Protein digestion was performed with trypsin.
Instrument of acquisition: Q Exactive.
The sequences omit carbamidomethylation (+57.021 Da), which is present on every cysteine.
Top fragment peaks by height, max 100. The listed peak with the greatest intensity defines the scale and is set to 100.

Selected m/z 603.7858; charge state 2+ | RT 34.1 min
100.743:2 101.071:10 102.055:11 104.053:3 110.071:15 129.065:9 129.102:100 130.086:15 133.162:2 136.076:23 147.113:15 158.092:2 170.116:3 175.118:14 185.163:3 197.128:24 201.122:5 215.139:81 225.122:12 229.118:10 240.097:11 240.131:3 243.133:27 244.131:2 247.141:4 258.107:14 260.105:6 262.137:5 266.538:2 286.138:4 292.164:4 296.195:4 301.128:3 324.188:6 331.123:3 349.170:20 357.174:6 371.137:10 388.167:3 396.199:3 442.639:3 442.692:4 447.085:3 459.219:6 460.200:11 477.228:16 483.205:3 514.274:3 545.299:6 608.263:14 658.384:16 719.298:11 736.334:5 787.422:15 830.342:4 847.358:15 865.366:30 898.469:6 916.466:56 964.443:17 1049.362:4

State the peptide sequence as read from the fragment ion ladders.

A precursor at m/z 603.7858 with charge 2+ means a neutral mass of 1205.557 Da.

y series, C-terminal residue first, counted from water plus a proton (19.018):
y1 147.113: +128.095 = K
y2 262.137: +115.024 = D
y3 349.170: +87.033 = S
y4 477.228: +128.058 = Q
y5 608.263: +131.035 = M
y6 736.334: +128.071 = Q
y7 865.366: +129.032 = E
y8 964.443: +99.077 = V
Taking the last y ion from MH+ leaves 242.12 = a gap that may be E + L/I, or K + N, or N + Q (this step gives no order)

What the steps support is (242.12 Da)VEQMQSDK; they leave the rest open.

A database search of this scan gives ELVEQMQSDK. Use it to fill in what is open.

EL accounts for the 242.12 gap (calc. 242.127).
Peptide mass: 1205.560 Da (calculated).

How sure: 99%
Fragment matches:
y1: 147.113
y2: 262.137
y3: 349.170
y4: 477.228
y5: 608.263
y6: 736.334
y7: 865.366
y8: 964.443
b2: 243.133
y1-H2O: 129.102
y1-NH3: 130.086
y2-H2O: 244.131
y4-H2O: 459.219
y4-NH3: 460.200
y6-NH3: 719.298
y7-H2O: 847.358
b2-H2O: 225.122
b3-H2O: 324.188
a1: 102.055
a2: 215.139
int. VE-CO: 201.122
int. VE: 229.118
int. EQ-H2O: 240.097
int. EQ: 258.107
int. QM: 260.105
int. QSD: 331.123
int. VEQ: 357.174
immonium Q: 101.071
immonium M: 104.053
Likely interfering peptide: YKEELEQLR (2+, m/z 604.32): y1 175.118, b2 292.164, y4 545.299, y5 658.384, y6 787.422, y7 916.466